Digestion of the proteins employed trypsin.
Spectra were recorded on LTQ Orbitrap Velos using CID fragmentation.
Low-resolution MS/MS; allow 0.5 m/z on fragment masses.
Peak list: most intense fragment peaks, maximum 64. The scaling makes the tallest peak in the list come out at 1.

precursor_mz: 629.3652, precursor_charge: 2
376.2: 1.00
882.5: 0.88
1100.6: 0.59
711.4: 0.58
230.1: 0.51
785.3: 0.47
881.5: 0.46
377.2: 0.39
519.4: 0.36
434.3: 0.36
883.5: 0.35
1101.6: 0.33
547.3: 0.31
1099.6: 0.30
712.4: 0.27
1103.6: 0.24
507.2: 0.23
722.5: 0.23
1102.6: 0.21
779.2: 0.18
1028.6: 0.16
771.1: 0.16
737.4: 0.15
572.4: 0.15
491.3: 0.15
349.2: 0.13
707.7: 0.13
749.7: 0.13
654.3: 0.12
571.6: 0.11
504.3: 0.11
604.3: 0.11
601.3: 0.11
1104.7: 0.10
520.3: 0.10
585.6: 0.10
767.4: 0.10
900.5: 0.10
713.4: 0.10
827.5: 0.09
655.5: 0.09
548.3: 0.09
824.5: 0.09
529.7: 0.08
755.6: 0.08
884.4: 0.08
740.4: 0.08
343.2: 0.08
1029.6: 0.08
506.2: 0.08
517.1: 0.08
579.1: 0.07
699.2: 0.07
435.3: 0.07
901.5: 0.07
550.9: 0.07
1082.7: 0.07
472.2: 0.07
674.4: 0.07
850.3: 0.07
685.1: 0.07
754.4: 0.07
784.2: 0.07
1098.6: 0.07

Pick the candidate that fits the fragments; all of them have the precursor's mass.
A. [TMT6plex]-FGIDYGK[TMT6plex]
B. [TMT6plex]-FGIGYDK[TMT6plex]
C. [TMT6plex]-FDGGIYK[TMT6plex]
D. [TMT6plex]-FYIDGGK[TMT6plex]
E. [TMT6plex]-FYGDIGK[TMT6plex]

The answer is [TMT6plex]-FGIGYDK[TMT6plex], option B.

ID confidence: 99%
Annotated peaks:
349.2 a1+
376.2 y1+
434.3 b2+
435.3 b2+ isotope
491.3 y2+
519.4 a3+
547.3 b3+
548.3 b3+ isotope
604.3 b4+
654.3 y3+
711.4 y4+
712.4 y4+ isotope
767.4 b5+
824.5 y5+
881.5 y6+
882.5 b6+
883.5 b6+ isotope